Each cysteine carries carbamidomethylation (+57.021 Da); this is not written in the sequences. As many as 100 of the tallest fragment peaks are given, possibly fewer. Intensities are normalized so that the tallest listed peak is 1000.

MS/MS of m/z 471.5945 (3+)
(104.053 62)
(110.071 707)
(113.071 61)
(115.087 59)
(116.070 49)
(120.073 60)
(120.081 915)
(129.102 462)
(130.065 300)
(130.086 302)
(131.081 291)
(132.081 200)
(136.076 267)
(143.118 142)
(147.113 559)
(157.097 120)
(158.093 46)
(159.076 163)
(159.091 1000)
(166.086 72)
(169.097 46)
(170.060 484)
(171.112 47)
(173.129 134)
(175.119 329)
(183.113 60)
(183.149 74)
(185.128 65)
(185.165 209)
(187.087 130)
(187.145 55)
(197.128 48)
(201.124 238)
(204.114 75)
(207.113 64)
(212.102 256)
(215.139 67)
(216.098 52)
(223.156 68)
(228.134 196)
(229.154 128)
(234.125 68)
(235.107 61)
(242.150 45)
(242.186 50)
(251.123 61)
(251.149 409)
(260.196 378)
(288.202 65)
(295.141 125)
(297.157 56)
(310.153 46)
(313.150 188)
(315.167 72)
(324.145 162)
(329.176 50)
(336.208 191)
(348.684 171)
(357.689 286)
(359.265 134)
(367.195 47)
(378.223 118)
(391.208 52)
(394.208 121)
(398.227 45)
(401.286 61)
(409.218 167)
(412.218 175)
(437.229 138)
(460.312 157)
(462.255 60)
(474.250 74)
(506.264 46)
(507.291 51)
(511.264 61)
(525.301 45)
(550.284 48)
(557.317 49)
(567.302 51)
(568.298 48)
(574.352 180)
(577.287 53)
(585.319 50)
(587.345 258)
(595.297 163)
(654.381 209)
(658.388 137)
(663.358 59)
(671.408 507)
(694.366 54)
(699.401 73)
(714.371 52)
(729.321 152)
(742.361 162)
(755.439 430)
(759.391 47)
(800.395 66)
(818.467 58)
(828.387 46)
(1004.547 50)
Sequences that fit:
- GTLHWFPNTVIK [99%]
Monoisotopic mass: 1411.7612 Da
Mass error: +0.3 ppm
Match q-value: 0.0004
Measured neutral mass: 1411.762 Da
Identified fragments: 147.113: y1 | 260.196: y2 | 359.265: y3 | 460.312: y4 | 574.352: y5 | 671.408: y6 | 336.208: y6(2+) | 818.467: y7 | 1004.547: y8 | 159.076: b2 | 409.218: b4 | 595.297: b5 | 742.361: b6 | 577.287: b10(2+) | 129.102: y1-18 | 130.086: y1-17 | 242.186: y2-18 | 654.381: y6-17 | 391.208: b4-18 | 131.081: a2 | 567.302: a5 | 714.371: a6 | 173.129: int TV-28 | 183.113: int TV-18 | 187.145: int TL-28 | 197.128: int TL-18 | 201.124: int TV | 212.102: int PN | 215.139: int TL | 216.098: int NT | 223.156: int LH-28 | 251.149: int LH | 295.141: int PNT-18 | 297.157: int NTV-18 | 313.150: int PNT | 315.167: int NTV | 324.145: int HW | 412.218: int PNTV | 437.229: int LHW | 525.301: int PNTVI | 110.071: imm(H) | 120.081: imm(F) | 159.091: imm(W)

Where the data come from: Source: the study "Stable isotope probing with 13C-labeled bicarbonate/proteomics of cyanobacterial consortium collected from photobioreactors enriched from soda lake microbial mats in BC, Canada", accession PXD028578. The sample comes from Phormidium sp. OSCR. Recorded for this sample: material: cell pellet; treatment: 13C-bicarbonate (2% 13C); setting: stirred photobioreactor, 16:8 h light:dark. Digestion was done with trypsin. Instrument used: Q Exactive. Fragmentation used: HCD.